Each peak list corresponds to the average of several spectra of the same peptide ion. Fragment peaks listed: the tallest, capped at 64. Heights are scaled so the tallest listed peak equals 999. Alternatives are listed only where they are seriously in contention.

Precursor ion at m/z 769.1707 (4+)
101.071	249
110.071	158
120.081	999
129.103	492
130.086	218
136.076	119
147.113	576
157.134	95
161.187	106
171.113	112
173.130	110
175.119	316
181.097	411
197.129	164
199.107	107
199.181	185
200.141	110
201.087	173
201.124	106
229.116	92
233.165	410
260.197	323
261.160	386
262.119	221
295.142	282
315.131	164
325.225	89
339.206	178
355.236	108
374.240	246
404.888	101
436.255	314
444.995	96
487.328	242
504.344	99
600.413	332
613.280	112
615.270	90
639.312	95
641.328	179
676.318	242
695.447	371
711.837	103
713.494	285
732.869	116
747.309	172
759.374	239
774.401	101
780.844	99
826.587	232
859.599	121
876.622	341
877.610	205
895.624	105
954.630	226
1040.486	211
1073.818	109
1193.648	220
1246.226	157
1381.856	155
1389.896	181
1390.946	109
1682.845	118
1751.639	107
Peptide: IFSGSYAENAAFN[Deamidated]PTLPPLQGALILLNLK, probability 70% / IFSGSYAEN[Deamidated]AAFNPTLPPLQGALILLNLK, probability 15%
The site of the modification is ambiguous.
Source protein: Cytidine deaminase (cdd, P0ABF6)
Protein positions: 222-250
Ion assignments (best match):
147.113  y1
260.197  y2
374.240  y3
487.328  y4
600.413  y5
713.494  y6
826.587  y7
954.630  y9
1389.896  y13
695.447  y13²⁺
261.160  b2
1040.486  b10
129.103  y1-H2O
130.086  y1-NH3
233.165  a2
171.113  internal-PT-CO
181.097  internal-PT-H2O
199.107  internal-PT
201.087  internal-AE
315.131  internal-AEN
339.206  internal-PLQ
355.236  internal-GALI
436.255  internal-PPLQ
101.071  imm. Q
120.081  imm. F
136.076  imm. Y

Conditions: Sample organism: Escherichia coli. Fragmentation was carried out by HCD.